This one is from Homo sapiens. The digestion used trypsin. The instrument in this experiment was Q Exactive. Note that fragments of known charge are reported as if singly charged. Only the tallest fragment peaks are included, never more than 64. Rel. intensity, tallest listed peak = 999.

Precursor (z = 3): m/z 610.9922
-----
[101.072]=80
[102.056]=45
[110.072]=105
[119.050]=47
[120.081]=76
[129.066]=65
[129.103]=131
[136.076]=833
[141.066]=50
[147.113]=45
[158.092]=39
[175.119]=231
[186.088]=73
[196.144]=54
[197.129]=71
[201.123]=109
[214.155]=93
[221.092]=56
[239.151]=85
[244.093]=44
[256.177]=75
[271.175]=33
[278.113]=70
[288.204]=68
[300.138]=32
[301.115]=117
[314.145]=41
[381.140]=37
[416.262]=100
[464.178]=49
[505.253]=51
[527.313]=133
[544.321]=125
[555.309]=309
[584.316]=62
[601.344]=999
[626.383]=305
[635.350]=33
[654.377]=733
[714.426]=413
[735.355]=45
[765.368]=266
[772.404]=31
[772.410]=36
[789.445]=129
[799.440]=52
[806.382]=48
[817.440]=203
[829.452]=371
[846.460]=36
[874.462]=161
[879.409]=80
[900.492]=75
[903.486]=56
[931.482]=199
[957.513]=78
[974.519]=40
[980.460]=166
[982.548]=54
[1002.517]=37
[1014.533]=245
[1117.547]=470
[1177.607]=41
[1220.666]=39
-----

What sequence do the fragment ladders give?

The precursor has m/z 610.9922 and charge 3+, which gives a neutral mass of 1829.955 Da.

The y series goes from the C-terminus, and its starting value is water plus a proton (19.018):
y1 175.119: +156.101 = R
y2 288.204: +113.085 = L/I
y3 416.262: +128.058 = Q
y4 544.321: +128.059 = Q
y5 601.344: +57.023 = G
y6 714.426: +113.082 = L/I
y7 829.452: +115.026 = D
y8 900.492: +71.040 = A
y9 957.513: +57.021 = G
y10 1014.533: +57.020 = G
y11 1177.607: +163.074 = Y
Going from the last y ion to the whole peptide (MH+): 653.36 = a stretch of undetermined residues

b ladder, starting at 1.007 for a proton, read from the N-terminus:
b2 256.177: +255.170 = maybe R + V; order not shown
b? 555.309: +299.132 = a stretch of undetermined residues
b? 654.377: +99.068 = V
b? 817.440: +163.063 = Y
b? 874.462: +57.022 = G
b? 931.482: +57.020 = G
b? 1002.517: +71.035 = A
b? 1117.547: +115.030 = D

That gives [255.170 Da][299.132 Da]VYGGADLGQQLR; these steps do not settle the rest. L is written for L/I.

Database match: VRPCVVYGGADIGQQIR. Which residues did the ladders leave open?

Gap 255.170 -> VR (255.170)
Gap 299.132 -> PCV (299.130)
Its calculated mass is 1829.957 Da, and the precursor gives 1829.955.

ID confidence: very strong, 99%
Identified fragments:
601.344  y5
136.076  imm Y
654.377  b6
1117.547  b11
714.426  y6
829.452  y7
555.309  b5
626.383  a6
1014.533  y10
175.119  y1
817.440  b7
931.482  b9
874.462  b8
527.313  a5
789.445  a7
544.321  y4
301.115  int. GGAD
416.262  y3
239.151  b2-NH3
101.072  imm Q
957.513  y9
900.492  y8
256.177  b2
186.088  int. GQ
278.113  int. YGG
288.204  y2
129.066  int. GA
584.316  y5-NH3
221.092  int. YG
903.486  a9
244.093  int. GAD
1177.607  y11
314.145  int. GQQ
974.519  a10
158.092  y1-NH3
1002.517  b10
271.175  y2-NH3
300.138  int. PCV